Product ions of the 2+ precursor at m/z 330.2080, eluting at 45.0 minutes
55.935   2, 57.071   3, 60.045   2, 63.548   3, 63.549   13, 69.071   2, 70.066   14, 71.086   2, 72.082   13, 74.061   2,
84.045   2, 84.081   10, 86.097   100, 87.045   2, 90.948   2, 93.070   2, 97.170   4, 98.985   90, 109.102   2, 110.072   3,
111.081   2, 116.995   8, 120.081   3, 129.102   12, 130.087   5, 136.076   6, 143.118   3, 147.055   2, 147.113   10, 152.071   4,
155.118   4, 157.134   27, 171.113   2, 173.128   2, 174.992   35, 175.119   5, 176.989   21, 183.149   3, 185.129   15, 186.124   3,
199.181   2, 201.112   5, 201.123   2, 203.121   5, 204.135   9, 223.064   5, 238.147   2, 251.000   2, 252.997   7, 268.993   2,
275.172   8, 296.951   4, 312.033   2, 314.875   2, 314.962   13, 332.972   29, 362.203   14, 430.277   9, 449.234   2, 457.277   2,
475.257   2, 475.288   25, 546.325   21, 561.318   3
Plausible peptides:
1. LALSAGK (confident, 99%)
Calculated monoisotopic mass: 658.4014 Da
Explained intensity: 43%
Backbone bonds with an ion: 6 of 6
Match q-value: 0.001
Protein match: Relative of woc, isoform C (row, A0A0B4KER0)
Location: 132-138
Taxon: Drosophila melanogaster
Measured neutral mass: 658.401 Da
Order not fixed by the main ion series: none
Labelled peaks:
55.935   2 <?>, 57.071   3 <?>, 60.045   2 <imm(S)>, 63.548   3 <?>, 63.549   13 <?>, 69.071   2 <?>, 70.066   14 <?>, 71.086   2 <?>, 72.082   13 <?>, 74.061   2 <?>,
84.045   2 <?>, 84.081   10 <imm(K-NH3)>, 86.097   100 <imm(L/I)>, 87.045   2 <?>, 90.948   2 <?>, 93.070   2 <?>, 97.170   4 <?>, 98.985   90 <?>, 109.102   2 <?>, 110.072   3 <?>,
111.081   2 <?>, 116.995   8 <?>, 120.081   3 <?>, 129.102   12 <y1-H2O>, 130.087   5 <y1-NH3>, 136.076   6 <?>, 143.118   3 <?>, 147.055   2 <?>, 147.113   10 <y1>, 152.071   4 <?>,
155.118   4 <?>, 157.134   27 <a2>, 171.113   2 <?>, 173.128   2 <?>, 174.992   35 <?>, 175.119   5 <?>, 176.989   21 <?>, 183.149   3 <?>, 185.129   15 <b2>, 186.124   3 <y2-H2O>,
199.181   2 <?>, 201.112   5 <?>, 201.123   2 <?>, 203.121   5 <?>, 204.135   9 <y2>, 223.064   5 <?>, 238.147   2 <y5^2>, 251.000   2 <?>, 252.997   7 <?>, 268.993   2 <?>,
275.172   8 <y3>, 296.951   4 <?>, 312.033   2 <?>, 314.875   2 <?>, 314.962   13 <?>, 332.972   29 <?>, 362.203   14 <y4>, 430.277   9 <?>, 449.234   2 <?>, 457.277   2 <y5-H2O>,
475.257   2 <?>, 475.288   25 <y5>, 546.325   21 <y6>, 561.318   3 <?>

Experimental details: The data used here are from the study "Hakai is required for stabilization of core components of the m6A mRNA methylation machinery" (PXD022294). The sample was taken from Drosophila melanogaster. Conditions of this sample: strain: S2R+; material: cells; genotype: control knockdown (lacZ dsRNA). Digestion protease: trypsin. Precursors were fragmented using HCD; instrument: Q Exactive Plus.